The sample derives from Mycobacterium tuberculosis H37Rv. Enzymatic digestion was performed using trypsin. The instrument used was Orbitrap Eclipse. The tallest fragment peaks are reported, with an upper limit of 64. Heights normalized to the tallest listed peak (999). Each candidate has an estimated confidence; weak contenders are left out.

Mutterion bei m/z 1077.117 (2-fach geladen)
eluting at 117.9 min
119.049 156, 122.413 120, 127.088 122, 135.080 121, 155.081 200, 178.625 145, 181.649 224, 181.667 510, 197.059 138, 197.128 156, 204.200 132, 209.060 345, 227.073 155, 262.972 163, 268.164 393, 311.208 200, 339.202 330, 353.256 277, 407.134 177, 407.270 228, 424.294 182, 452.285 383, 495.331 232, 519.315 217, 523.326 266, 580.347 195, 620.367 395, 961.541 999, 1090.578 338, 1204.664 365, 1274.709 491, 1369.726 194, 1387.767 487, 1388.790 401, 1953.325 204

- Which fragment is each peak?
  - y5, 519.32
- y6 +T, 620.37
- y9 +PML, 961.54
- y10 +E, 1090.58
- y12 +AI, 1274.71
- y13 +L, 1387.77
- b2 +GP, 155.08
- b3 +L, 268.16
- b5 +LA, 452.29
- b6 +A, 523.33
- b7 +G, 580.35
- a2, 127.09
- a5, 424.29
- a6, 495.33

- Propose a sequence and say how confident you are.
  GPLLAAGSVLAIEPMLTLGTTK
P(correct): 99%
Next best: none in contention

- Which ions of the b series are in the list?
  b2, b3, b5, b6 and b7.

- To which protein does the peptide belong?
  Methionine aminopeptidase 1 (map-1, P9WK21), residues 207 to 228.